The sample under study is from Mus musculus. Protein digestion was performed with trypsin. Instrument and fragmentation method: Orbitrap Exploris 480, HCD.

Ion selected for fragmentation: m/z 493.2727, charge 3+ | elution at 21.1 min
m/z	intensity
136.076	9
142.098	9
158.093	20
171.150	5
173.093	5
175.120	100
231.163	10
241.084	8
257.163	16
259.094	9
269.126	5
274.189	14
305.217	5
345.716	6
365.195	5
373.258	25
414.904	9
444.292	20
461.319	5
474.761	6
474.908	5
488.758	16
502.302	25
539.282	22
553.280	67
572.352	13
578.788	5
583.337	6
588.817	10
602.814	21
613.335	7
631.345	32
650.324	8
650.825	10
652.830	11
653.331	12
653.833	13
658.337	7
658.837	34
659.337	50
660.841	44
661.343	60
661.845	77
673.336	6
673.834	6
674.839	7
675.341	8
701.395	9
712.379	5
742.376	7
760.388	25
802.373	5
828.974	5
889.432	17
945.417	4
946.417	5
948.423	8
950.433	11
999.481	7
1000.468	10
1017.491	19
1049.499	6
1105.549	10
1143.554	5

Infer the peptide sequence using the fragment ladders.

Charge 3+ and m/z 493.2727 put the neutral mass of the precursor at 1476.796 Da.

y series, read from the C-terminus, beginning at water plus a proton (19.018):
y1 175.120: +156.102 = R
y2 274.189: +99.069 = V
y3 373.258: +99.069 = V
y4 502.302: +129.044 = E
y5 631.345: +129.043 = E
y6 760.388: +129.043 = E
y7 889.432: +129.044 = E
y8 1017.491: +128.059 = Q
Spacing between the final y ion and MH+: 460.31 = R with the terminal +304.21

From a start of one proton (1.007), the b ions read from the N-terminal end:
b1 461.319: +460.312 = R with the terminal +304.21
b ion 1105.549: +644.230 = residues not identified by this step
MH+ minus water minus the last b ion: 354.24 = residues not identified by this step

Peptide match (tmtpro)-RQEEEEVVR; calc. mass 1476.786 Da.

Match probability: 0.99
Annotated peaks:
y1 175.120
b6++ 553.280
y5 631.345
y4 502.302
y3 373.258
y6 760.388
b7++ 602.814
y1-NH3 158.093
y8 1017.491
y7 889.432
y2-NH3 257.163
b5++ 488.758
y2 274.189
b2-NH3 572.352
b6 1105.549
y8-NH3 1000.468
b1++ 231.163
b3-NH3 701.395
int EE 259.094
int EE-H2O 241.084
y6-H2O 742.376
y5-H2O 613.335
y8-H2O 999.481
b1 461.319
whole tag 305.217